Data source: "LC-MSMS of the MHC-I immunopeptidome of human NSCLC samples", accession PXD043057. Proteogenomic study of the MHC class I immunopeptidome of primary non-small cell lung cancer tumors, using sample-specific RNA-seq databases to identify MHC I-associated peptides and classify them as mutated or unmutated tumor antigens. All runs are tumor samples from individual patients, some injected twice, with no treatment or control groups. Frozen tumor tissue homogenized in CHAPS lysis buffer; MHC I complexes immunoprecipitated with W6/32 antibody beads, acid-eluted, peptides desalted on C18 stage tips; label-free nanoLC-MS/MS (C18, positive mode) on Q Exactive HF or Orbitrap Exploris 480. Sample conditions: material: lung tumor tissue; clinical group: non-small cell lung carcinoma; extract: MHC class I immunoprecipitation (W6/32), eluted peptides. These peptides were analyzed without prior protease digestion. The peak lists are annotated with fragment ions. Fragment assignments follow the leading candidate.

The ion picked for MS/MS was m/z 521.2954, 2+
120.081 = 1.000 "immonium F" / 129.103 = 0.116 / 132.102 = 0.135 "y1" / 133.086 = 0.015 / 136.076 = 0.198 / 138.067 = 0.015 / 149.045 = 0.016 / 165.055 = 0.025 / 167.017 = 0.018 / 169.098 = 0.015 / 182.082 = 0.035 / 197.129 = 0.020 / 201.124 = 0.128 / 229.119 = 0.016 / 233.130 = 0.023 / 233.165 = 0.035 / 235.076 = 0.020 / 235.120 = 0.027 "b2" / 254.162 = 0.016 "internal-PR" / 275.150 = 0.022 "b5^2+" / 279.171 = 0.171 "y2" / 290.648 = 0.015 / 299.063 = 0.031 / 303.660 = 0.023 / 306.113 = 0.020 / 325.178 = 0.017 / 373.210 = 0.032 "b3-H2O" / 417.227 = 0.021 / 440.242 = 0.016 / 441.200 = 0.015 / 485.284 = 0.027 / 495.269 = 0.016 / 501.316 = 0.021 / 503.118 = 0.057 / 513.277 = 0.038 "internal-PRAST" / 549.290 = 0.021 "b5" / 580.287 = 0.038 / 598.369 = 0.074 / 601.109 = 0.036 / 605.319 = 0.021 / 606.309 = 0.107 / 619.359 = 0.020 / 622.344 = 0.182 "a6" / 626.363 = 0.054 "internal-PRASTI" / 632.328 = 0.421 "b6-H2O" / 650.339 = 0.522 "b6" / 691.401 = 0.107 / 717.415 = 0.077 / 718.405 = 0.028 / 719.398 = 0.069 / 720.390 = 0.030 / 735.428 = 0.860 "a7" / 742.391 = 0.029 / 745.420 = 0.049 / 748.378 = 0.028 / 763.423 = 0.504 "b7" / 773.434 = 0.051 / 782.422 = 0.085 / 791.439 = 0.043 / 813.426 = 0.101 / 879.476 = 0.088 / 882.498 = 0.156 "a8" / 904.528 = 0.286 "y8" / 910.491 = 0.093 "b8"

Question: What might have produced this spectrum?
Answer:
1. HPRASTIFL (prob. 99%)

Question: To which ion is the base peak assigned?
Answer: You are looking at immonium F at m/z 120.081, which corresponds to the immonium ion of phenylalanine.

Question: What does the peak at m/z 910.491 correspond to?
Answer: m/z 910.491 is labelled b8, which refers to the first 8 residues (HPRASTIF), charge 1+.